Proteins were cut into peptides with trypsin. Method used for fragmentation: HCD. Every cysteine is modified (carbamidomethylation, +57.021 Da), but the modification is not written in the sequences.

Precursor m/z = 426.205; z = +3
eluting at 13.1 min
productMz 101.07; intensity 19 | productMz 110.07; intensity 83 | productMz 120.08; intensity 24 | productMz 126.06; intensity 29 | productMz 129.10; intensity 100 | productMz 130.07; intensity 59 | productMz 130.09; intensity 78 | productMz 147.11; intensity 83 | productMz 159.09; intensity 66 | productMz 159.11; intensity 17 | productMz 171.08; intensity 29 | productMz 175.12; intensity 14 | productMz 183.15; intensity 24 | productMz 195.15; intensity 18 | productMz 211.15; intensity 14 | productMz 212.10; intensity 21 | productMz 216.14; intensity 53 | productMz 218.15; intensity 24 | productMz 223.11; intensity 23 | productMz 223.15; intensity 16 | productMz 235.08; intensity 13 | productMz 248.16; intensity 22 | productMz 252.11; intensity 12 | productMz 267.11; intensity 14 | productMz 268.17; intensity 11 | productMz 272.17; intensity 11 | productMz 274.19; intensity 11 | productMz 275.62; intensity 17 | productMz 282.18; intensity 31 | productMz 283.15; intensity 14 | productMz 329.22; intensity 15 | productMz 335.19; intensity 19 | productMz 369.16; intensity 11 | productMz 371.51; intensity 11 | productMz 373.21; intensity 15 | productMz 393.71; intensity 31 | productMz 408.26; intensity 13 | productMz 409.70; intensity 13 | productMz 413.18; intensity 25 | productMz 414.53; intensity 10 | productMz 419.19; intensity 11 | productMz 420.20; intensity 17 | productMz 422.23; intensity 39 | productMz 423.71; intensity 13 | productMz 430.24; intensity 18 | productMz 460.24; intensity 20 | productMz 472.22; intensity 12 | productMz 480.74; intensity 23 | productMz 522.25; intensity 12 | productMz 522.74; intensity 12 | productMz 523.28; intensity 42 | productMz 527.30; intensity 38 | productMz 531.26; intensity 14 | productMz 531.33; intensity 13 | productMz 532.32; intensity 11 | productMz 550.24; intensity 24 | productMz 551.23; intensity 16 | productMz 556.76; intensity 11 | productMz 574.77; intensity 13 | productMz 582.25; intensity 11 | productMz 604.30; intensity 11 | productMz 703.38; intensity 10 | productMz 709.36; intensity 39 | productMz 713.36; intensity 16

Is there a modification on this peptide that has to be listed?
No, nothing to report.

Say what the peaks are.
a1+ at 101.07 | H immonium at 110.07 | y1-H2O+ at 129.10 | y1-NH3+ at 130.09 | y1+ at 147.11 | y3-H2O++ at 159.09 | y2+ at 248.16 | internal NH at 252.11 | b5-H2O++ at 275.62 | y3+ at 335.19 | b6-NH3++ at 369.16 | b4-H2O+ at 413.18 | b7-H2O++ at 419.19 | parent-H2O+++ at 420.20 | y4+ at 422.23 | y7++ at 423.71 | y8-NH3++ at 472.22 | y8++ at 480.74 | y9-H2O++ at 522.25 | y9-NH3++ at 522.74 | y9++ at 531.26 | b5-H2O+ at 550.24 | b5-NH3+ at 551.23 | y10++ at 574.77 | y6+ at 709.36

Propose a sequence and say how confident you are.
QSTNHWTSSTK
Confidence: very high, 99%
Alternative assignments: none found

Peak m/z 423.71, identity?
The ion y7++ gives the peak at m/z 423.71; it corresponds to the last 7 residues (HWTSSTK), charge 2+.

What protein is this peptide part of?
Cingulin (CGN, Q9P2M7), residues 230 to 240.

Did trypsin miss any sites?
None were missed.